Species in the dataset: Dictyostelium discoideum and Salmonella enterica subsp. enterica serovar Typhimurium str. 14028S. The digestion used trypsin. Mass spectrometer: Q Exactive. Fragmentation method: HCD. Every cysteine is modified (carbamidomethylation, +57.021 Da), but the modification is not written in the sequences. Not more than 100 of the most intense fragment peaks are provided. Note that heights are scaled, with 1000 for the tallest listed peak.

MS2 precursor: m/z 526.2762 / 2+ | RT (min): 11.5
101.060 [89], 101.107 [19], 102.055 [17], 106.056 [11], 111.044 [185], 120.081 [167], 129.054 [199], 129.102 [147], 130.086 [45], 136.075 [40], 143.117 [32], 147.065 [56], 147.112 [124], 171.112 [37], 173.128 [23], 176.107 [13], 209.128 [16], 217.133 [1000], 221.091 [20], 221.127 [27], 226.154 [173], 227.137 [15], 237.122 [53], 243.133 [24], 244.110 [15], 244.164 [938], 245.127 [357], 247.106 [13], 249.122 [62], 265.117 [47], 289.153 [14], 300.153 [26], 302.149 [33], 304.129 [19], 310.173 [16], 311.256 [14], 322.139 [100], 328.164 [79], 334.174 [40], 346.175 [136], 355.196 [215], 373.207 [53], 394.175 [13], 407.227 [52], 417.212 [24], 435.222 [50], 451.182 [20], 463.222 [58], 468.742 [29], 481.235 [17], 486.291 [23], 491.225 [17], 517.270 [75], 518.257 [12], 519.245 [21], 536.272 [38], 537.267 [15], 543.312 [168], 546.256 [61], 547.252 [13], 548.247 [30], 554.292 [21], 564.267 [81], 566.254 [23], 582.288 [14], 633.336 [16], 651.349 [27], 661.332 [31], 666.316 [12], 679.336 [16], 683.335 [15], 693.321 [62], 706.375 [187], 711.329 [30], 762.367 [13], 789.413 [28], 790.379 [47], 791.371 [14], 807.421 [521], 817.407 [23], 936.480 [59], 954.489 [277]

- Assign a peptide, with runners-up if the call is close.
  PFTYGLEPK - secure, 99%

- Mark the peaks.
  101.107 → immonium K
102.055 → immonium E
120.081 → immonium F
129.102 → y1-H2O
130.086 → y1-NH3
136.075 → immonium Y
143.117 → int(GL-CO)
147.112 → y1
171.112 → int(GL)
217.133 → a2
221.091 → int(YG)
221.127 → int(FT-CO)
226.154 → y2-H2O
227.137 → y2-NH3
237.122 → int(TY-CO)
243.133 → int(LE)
244.164 → y2
245.127 → b2
247.106 → int(TY-H2O)
249.122 → int(FT)
265.117 → int(TY)
300.153 → int(GLE)
304.129 → int(TYG-H2O)
322.139 → int(TYG)
328.164 → b3-H2O
334.174 → int(YGL)
346.175 → b3
355.196 → y3-H2O
373.207 → y3
435.222 → int(TYGL)
468.742 → y8-H2O++
486.291 → y4
491.225 → b4-H2O
517.270 → precursor-H2O++
543.312 → y5
548.247 → b5-H2O
566.254 → b5
651.349 → a6
661.332 → b6-H2O
679.336 → b6
706.375 → y6
789.413 → y7-H2O
790.379 → b7-H2O
807.421 → y7
936.480 → y8-H2O
954.489 → y8

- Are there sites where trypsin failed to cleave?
  Zero missed sites.